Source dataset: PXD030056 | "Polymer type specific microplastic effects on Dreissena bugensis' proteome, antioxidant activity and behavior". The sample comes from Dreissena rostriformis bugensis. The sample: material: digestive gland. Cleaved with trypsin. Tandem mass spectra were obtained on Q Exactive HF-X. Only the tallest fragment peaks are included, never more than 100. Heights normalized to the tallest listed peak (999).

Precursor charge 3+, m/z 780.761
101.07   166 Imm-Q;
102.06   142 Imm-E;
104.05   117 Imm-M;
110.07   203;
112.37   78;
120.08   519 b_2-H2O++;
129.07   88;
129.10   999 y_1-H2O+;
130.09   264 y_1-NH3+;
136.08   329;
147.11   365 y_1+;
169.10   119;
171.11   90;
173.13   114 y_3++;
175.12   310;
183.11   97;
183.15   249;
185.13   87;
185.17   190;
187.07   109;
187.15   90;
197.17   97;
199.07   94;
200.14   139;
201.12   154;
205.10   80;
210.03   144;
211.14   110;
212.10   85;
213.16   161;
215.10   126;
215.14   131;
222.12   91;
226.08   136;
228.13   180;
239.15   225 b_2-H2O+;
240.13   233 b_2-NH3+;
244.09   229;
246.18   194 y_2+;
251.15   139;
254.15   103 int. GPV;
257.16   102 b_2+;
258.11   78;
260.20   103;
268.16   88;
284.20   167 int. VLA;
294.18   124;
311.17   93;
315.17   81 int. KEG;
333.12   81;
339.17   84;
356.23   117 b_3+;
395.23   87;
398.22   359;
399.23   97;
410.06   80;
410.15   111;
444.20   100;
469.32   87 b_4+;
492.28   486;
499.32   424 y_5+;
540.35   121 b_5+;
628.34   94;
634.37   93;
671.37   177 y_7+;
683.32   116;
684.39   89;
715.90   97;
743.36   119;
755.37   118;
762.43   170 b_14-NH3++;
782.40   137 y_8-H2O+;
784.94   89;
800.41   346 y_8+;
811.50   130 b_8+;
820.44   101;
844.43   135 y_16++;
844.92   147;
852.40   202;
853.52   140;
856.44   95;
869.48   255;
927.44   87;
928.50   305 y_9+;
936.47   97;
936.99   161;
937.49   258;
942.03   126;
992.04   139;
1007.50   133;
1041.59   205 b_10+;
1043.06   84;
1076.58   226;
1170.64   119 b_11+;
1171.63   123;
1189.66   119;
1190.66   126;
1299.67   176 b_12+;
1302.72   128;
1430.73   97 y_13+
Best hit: KQVLALGTVMEEIKEGDGPVVK
Certainty: good, 90%
Alternative assignments: none
Modified residues: none; Chemical formula: C103H178N26O33S; Backbone bonds with an ion: 17 of 21; From protein: peptidylprolyl isomerase (DPMN_113710, A0A9D4KHZ7)